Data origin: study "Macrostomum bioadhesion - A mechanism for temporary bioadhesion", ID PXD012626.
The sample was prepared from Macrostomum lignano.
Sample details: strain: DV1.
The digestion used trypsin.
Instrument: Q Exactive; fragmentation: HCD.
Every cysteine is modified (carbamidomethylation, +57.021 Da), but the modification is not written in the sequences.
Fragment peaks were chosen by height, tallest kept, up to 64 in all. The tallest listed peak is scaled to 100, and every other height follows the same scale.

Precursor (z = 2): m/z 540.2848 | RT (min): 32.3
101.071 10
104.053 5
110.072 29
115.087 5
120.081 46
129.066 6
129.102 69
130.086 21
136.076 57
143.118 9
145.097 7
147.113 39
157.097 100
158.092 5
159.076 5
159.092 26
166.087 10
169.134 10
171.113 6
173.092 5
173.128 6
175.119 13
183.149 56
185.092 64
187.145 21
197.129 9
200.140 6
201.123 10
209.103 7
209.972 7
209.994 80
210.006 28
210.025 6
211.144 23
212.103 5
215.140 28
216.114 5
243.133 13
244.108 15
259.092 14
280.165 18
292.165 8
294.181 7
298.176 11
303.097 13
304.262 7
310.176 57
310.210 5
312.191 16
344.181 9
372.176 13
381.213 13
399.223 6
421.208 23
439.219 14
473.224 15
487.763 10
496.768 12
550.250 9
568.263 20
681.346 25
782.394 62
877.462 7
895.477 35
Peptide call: SPLTLEEYK (0.99)
Modifications: none
Elemental formula: C49H78N10O17
Precursor mass error: +0.4 ppm
Peptide ends: one end was not made by the enzyme
Marked peaks:
147.113	y1
310.176	y2
439.219	y3
568.263	y4
681.346	y5
782.394	y6
895.477	y7
496.768	y8^2+
185.092	b2
298.176	b3
399.223	b4
129.102	y1-H2O
130.086	y1-NH3
292.165	y2-H2O
421.208	y3-H2O
550.250	y4-H2O
877.462	y7-H2O
487.763	y8-H2O^2+
280.165	b3-H2O
381.213	b4-H2O
157.097	a2
183.149	internal PL-CO
187.145	internal LT-CO
197.129	internal LT-H2O
211.144	internal PL
215.140	internal LT
243.133	internal LE
259.092	internal EE
294.181	internal PLT-H2O
312.191	internal PLT
344.181	internal TLE
372.176	internal LEE
473.224	internal TLEE
136.076	imm Y